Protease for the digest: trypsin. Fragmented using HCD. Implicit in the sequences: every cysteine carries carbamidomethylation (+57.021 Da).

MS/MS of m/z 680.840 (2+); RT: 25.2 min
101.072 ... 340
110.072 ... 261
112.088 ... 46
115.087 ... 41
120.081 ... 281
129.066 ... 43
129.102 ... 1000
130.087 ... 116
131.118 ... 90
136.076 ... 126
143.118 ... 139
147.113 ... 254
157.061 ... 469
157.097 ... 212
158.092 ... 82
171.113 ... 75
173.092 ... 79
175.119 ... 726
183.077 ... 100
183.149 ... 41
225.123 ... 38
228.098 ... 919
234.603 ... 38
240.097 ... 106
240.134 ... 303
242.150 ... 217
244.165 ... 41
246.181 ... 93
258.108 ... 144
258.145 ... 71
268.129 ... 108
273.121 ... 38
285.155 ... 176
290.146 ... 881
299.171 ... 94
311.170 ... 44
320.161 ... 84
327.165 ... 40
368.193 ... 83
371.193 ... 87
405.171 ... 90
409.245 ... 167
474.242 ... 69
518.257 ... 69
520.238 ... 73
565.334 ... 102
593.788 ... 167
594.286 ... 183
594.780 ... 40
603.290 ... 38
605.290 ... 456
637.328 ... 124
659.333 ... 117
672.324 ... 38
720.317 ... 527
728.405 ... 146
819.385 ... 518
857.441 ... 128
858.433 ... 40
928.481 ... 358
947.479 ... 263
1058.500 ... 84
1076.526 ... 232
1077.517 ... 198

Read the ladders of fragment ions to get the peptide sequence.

Neutral mass 1359.665 Da (precursor m/z 680.840, 2+).

y series, C-terminal residue first, counted from water plus a proton (19.018):
y1 175.119: +156.101 = R
y2 290.146: +115.027 = D
y3 405.171: +115.025 = D
y4 518.257: +113.086 = L/I
y5 605.290: +87.033 = S
y6 720.317: +115.027 = D
y7 819.385: +99.068 = V
y8 947.479: +128.094 = K
y9 1076.526: +129.047 = E
Gap from the last y ion to MH+: 284.15 = perhaps F + H, or Q + R (order unknown)

b series, N-terminal residue first, counted from a proton (1.007):
b? 157.097: +156.090 = perhaps R, or G + V (order unknown)
b? 285.155: +128.058 = Q

Putting the steps together: [gap 156.090]QEKVDSLDDR. This is not a full sequence. Mass does not tell L from I, so L stands for either.

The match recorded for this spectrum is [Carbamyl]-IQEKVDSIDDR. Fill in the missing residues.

156.090: [Carbamyl]-I, 156.090 by calculation
Calculated mass 1359.663 Da; observed 1359.665 Da.

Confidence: 0.99
Fragment assignments: 175.12 -> y(1) +R, 290.15 -> y(2) +D, 405.17 -> y(3) +D, 518.26 -> y(4) +I, 605.29 -> y(5) +S, 720.32 -> y(6) +D, 819.39 -> y(7) +V, 947.48 -> y(8) +K, 474.24 -> y(8)^2, 1076.53 -> y(9) +E, 157.10 -> b(1) +[Carbamyl]-I, 285.16 -> b(2) +Q, 593.79 -> b(10)^2, 158.09 -> y(1)-17, 273.12 -> y(2)-17, 1058.50 -> y(9)-18, 594.29 -> y(10)-17^2, 268.13 -> b(2)-17, 129.10 -> a(1), 672.32 -> prec-17^2, 240.10 -> internal QE-18, 240.13 -> internal EK-18, 258.11 -> internal QE, 258.15 -> internal EK, 101.07 -> imm. Q, 112.09 -> imm. R-17